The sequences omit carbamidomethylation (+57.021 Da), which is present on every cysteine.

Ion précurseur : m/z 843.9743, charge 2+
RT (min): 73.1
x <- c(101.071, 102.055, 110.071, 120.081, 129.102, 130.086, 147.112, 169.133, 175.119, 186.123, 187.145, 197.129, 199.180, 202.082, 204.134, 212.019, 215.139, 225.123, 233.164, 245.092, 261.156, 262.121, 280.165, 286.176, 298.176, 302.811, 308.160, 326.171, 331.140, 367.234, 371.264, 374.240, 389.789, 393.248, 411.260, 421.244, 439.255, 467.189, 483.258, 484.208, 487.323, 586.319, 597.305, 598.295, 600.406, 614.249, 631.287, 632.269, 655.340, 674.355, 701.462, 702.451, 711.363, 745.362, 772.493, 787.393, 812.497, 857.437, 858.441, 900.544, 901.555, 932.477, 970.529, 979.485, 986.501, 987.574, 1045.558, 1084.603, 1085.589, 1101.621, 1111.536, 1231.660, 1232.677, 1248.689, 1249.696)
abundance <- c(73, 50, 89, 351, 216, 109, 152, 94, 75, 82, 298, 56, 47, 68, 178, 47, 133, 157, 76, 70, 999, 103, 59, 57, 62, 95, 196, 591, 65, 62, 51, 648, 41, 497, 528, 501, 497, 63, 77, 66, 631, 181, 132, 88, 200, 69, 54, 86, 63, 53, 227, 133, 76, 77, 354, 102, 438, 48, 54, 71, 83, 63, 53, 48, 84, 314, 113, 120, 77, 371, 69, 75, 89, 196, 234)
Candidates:
* [Gln->pyro-Glu]-QLTIFNSQATIIIGGK (99%)
Modifications: cyclisation to pyroglutamate on the N-terminus | Calculated monoisotopic mass: 1685.9352 Da | Error: -0.7 ppm | Share of listed intensity explained: 72% | Backbone bonds with an ion: 14 of 15 | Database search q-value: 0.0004
Ion assignments:
y3	261.156
y4	374.240
y5	487.323
b3	326.171
a4	411.260
b4-H2O	421.244
b4	439.255
y11	1101.621
y8	772.493
Imm-F	120.081
y10	987.574
int. LT-CO	187.145
y12 M+1	1249.696
y7	701.462
y1-H2O	129.102
y6	600.406
y12	1248.689
b3-H2O	308.160
b5	586.319
y2	204.134
b2	225.123
y1	147.112
int. LT	215.139
y11-NH3	1084.603
y1-NH3	130.086
int. FN	262.121
b7	787.393
b9	986.501
y2-H2O	186.123
y12-NH3	1231.660
Imm-Q	101.071
y9	900.544
int. NS	202.082
a3	298.176
int. ATI	286.176
a2	197.129

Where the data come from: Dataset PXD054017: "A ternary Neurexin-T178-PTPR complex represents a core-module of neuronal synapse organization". Species in the dataset: Mus musculus and Rattus norvegicus. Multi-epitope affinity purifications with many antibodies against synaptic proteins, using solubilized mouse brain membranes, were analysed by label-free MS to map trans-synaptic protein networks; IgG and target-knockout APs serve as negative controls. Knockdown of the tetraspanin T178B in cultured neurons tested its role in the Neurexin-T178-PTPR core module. Peptides were generated by digestion with trypsin.